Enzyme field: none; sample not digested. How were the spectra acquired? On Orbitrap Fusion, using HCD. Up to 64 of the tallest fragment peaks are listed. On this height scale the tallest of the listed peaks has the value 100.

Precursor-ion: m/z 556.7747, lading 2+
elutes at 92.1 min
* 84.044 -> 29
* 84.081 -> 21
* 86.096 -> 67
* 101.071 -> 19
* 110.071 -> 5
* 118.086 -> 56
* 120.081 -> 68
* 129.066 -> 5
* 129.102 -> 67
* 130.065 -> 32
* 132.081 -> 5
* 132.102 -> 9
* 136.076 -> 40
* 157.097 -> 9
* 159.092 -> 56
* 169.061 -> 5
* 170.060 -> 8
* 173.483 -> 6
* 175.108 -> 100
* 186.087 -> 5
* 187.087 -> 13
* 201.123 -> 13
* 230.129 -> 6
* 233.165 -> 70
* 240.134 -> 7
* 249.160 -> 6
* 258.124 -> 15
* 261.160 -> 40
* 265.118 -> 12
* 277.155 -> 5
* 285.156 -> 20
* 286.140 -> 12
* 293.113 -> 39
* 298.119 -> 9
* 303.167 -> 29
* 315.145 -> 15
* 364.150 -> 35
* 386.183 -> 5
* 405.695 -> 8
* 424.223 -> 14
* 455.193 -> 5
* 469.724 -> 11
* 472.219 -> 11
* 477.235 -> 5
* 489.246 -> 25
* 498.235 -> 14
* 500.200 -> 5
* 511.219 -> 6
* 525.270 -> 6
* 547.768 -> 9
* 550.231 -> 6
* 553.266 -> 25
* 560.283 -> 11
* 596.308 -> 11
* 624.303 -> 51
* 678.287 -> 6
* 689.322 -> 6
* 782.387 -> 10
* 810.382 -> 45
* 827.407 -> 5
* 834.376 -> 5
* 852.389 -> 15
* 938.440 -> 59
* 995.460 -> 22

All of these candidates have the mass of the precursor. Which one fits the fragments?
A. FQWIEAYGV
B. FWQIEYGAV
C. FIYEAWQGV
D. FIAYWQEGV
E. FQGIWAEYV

Pick C, FIYEAWQGV. b and y ions matched: 4 for A, 2 for B, 14 for C, 6 for D and 2 for E.

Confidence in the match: 99%
Fragment annotation: imm. E-H2O 84.04, imm. L/I 86.10, imm. Q 101.07, y1 118.09, imm. F 120.08, imm. Y 136.08, y2-H2O 157.10, imm. W 159.09, y2 175.11, int QG 186.09, int AW-CO 230.13, a2 233.17, int IY-CO 249.16, int AW 258.12, b2 261.16, int YE-CO 265.12, int IY 277.16, y3-H2O 285.16, y3-NH3 286.14, int YE 293.11, y3 303.17, int WQ 315.15, int YEA 364.15, int AWQ 386.18, b3 424.22, y4-NH3 472.22, int IYEA 477.24, y4 489.25, a4 525.27, prec-H2O++ 547.77, int YEAW 550.23, b4 553.27, y5 560.28, a5 596.31, b5 624.30, y6 689.32, a6 782.39, b6 810.38, y7-H2O 834.38, y7 852.39, b7 938.44, b8 995.46